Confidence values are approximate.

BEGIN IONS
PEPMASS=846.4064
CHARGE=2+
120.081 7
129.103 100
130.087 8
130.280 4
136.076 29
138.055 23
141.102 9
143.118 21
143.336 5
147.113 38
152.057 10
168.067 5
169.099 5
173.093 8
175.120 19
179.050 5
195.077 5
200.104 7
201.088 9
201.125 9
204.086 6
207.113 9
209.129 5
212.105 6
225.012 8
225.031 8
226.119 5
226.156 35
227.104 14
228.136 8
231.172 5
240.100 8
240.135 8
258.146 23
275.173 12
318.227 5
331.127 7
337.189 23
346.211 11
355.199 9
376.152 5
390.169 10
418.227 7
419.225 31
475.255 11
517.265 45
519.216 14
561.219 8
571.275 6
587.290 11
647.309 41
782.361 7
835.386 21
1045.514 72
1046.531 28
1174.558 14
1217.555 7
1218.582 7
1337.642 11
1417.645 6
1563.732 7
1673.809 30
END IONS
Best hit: KPEYEPIGSTDEAQK, probability 0.99
Precursor error: -4.0 ppm; Share of listed intensity explained: 58%; Source protein: ADP-ribosylation factor GTPase-activating protein 3 (Arfgap3, Q9D8S3); Protein positions: 412-426; Protein's organism: Mus musculus; Precursor neutral mass: 1690.798 Da; Order not shown by the fragments: P6-I7, G8-D11
Peak annotations: y(1) 147.11, y(2) 275.17, y(3) 346.21, y(4) 475.26, y(8) 835.39, y(10) 1045.51, y(11) 1174.56, y(12) 1337.64, y(14) 1563.73, y(14)(2+) 782.36, b(2) 226.16, b(3) 355.20, b(5) 647.31, b(11) 1217.56, b(13) 1417.65, y(1)-H2O 129.10, y(1)-NH3 130.09, y(2)-NH3 258.15, b(2)-NH3 209.13, b(3)-H2O 337.19, internal EA-CO 173.09, internal AQ 200.10, internal EA 201.09, internal PE 227.10, internal PEY 390.17, internal PIGSTD 571.28, Imm-Y 136.08

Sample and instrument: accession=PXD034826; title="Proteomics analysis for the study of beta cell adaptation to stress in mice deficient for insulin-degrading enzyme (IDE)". The sample was obtained from Mus musculus. Sample conditions: strain: NOD; material: pancreatic islets. The protease here was trypsin. The data come from timsTOF. Note that fragments of known charge are reported as if singly charged.